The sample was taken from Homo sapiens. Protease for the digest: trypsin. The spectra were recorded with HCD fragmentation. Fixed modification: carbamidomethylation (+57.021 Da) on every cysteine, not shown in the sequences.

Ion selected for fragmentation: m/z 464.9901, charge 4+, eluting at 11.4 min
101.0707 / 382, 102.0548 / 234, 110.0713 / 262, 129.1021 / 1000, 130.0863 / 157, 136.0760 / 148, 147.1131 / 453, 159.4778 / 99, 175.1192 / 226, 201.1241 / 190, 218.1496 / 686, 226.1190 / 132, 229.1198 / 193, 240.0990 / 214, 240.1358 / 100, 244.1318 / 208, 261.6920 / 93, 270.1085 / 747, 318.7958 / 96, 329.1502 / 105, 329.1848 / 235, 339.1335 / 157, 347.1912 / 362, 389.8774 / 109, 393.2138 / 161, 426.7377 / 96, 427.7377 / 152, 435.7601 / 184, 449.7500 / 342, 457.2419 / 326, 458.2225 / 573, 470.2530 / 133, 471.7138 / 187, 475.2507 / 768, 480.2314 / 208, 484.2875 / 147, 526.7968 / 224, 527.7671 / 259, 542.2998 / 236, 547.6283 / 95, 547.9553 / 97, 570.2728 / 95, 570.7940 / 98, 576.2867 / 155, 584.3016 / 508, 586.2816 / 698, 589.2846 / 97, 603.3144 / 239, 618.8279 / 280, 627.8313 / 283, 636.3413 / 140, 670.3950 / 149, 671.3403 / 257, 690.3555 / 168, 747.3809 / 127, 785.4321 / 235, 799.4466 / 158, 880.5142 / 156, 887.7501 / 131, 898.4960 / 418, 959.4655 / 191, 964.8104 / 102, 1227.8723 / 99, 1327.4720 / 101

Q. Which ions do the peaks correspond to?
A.
101.0707	Imm-Q
102.0548	Imm-E
129.1021	y1-H2O
130.0863	y1-NH3
147.1131	y1
201.1241	a2
218.1496	y2
229.1198	b2
244.1318	internal DK
270.1085	internal PGD
329.1502	internal QEA
329.1848	y3-H2O
347.1912	y3
389.8774	b11^3+
449.7500	b8^2+
457.2419	y4-H2O
458.2225	y4-NH3
471.7138	y9-NH3^2+
475.2507	y4
480.2314	y9^2+
526.7968	b10^2+
542.2998	b5
584.3016	b11^2+
586.2816	y5-NH3
603.3144	y5
618.8279	b12-H2O^2+
627.8313	b12^2+
671.3403	b6
690.3555	y6
747.3809	b14-NH3^2+
799.4466	b7
898.4960	b8
959.4655	y9

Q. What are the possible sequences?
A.
1) LDKGQEKVPGDSQQEAK: 0.99

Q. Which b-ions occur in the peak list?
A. b2, b5, b6, b7, b8, b10, b11 and b12.

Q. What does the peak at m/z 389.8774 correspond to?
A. m/z 389.8774 = b11^3+; the first 11 residues (LDKGQEKVPGD), charge 3+.

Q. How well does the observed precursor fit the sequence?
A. The m/z should be 464.9892 in theory, so the error is +2.0 ppm.

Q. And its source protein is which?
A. Breast carcinoma-amplified sequence 1 (BCAS1, O75363), residues 200 to 216.